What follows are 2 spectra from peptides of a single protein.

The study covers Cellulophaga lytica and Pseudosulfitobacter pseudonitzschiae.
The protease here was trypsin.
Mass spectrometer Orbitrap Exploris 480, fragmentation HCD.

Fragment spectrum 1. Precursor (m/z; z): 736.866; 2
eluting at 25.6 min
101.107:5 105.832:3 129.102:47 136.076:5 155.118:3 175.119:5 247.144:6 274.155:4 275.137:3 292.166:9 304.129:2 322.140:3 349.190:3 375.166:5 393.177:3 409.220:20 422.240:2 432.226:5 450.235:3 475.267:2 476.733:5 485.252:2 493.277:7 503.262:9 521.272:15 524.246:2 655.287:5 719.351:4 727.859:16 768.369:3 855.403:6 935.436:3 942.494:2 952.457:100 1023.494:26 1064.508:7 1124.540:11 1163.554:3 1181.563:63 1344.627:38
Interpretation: KYGTAPSIMDYAR (prob. 99%)
Peaks accounted for: y1 175.119; y3 409.220; y4 524.246; y5 655.287; y6 768.369; y7 855.403; y8 952.457; y8++ 476.733; y9 1023.494; y10 1124.540; y11 1181.563; y12 1344.627; b2 292.166; b3 349.190; b4 450.235; b5 521.272; b10 1064.508; y8-NH3 935.436; y11-H2O 1163.554; b2-H2O 274.155; b2-NH3 275.137; b4-H2O 432.226; b5-H2O 503.262; a1 101.107; a4 422.240; a5 493.277; precursor-H2O++ 727.859; int YGT-H2O 304.129; int YGT 322.140; int YGTA 393.177; Imm-Y 136.076

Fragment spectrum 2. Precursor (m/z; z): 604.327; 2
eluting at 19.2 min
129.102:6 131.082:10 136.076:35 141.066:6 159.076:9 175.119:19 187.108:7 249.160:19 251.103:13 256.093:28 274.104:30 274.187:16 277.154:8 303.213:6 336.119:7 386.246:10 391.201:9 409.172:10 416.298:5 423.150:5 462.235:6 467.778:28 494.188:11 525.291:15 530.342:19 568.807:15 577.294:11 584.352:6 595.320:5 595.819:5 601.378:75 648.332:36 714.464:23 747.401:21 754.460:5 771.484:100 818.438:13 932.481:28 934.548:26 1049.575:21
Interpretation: ASDYGIANLKR (prob. 99%)
Peaks accounted for: y1 175.119; y2 303.213; y3 416.298; y4 530.342; y5 601.378; y6 714.464; y7 771.484; y7++ 386.246; y8 934.548; y8++ 467.778; y9 1049.575; y9++ 525.291; y10++ 568.807; b2 159.076; b3 274.104; b5 494.188; y5-NH3 584.352; y7-NH3 754.460; b2-H2O 141.066; b3-H2O 256.093; a2 131.082; precursor-H2O++ 595.320; int DYG 336.119; int SDYG 423.150; Imm-Y 136.076; precursor-H2O++ M+1 595.819
Probable co-eluting peptide: LYNAVASTDVR, charge 2, m/z 604.81; its peaks: y2 274.187; b2 277.154; b3 391.201; b4 462.235; y5 577.294; y6 648.332; y7 747.401; y8 818.438; y9 932.481

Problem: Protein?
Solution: Zinc-dependent metalloprotease (Celly_0681, F0RBB3, Cellulophaga lytica).

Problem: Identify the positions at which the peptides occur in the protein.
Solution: KYGTAPSIMDYAR (480-492), ASDYGIANLKR (576-586).

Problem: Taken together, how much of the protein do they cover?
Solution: Of 826 residues, they cover 24 (3%).